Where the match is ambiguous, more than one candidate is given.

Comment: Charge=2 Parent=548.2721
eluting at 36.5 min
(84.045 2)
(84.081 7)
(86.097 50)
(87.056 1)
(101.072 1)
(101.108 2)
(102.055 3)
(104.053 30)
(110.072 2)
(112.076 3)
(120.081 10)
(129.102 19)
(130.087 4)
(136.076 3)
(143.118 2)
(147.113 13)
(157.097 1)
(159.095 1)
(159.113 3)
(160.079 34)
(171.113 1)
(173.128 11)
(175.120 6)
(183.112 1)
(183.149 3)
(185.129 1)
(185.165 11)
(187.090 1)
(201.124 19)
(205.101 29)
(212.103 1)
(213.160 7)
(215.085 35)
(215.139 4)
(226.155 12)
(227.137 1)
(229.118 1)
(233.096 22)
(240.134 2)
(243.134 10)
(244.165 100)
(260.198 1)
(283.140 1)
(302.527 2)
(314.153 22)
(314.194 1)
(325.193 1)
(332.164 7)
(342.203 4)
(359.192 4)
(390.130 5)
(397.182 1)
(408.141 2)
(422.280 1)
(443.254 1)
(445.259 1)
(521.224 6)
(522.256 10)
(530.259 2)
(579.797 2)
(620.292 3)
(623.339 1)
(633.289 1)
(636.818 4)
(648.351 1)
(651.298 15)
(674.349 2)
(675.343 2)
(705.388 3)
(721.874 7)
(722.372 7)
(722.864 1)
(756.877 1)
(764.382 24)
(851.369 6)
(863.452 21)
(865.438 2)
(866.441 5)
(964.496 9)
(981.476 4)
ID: MTVIEYDPK
Probability correct: 99%
Mods: none
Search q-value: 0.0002
Precursor neutral mass: 1094.530 Da
Annotation: 147.113 [y1]; 244.165 [y2]; 359.192 [y3]; 522.256 [y4]; 651.298 [y5]; 764.382 [y6]; 863.452 [y7]; 964.496 [y8]; 233.096 [b2]; 332.164 [b3]; 129.102 [y1-H2O]; 130.087 [y1-NH3]; 226.155 [y2-H2O]; 227.137 [y2-NH3]; 633.289 [y5-H2O]; 215.085 [b2-H2O]; 314.153 [b3-H2O]; 205.101 [a2]; 173.128 [TV-CO internal]; 183.112 [TV-H2O internal]; 185.165 [VI-CO internal]; 201.124 [TV internal]; 213.160 [VI internal]; 215.139 [IE-CO internal]; 243.134 [IE internal]; 342.203 [VIE internal]; 390.130 [EYD-H2O internal]; 408.141 [EYD internal]; 521.224 [IEYD internal]; 84.045 [imm E-H2O]; 84.081 [imm K-NH3]; 86.097 [imm L/I]; 101.108 [imm K]; 102.055 [imm E]; 104.053 [imm M]; 136.076 [imm Y]

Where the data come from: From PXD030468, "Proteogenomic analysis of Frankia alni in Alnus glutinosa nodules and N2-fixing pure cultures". Sample from Frankia alni. Experimental condition: strain: ACN14a. Proteins were subjected to digestion with trypsin. The peptides were measured on Q Exactive HF.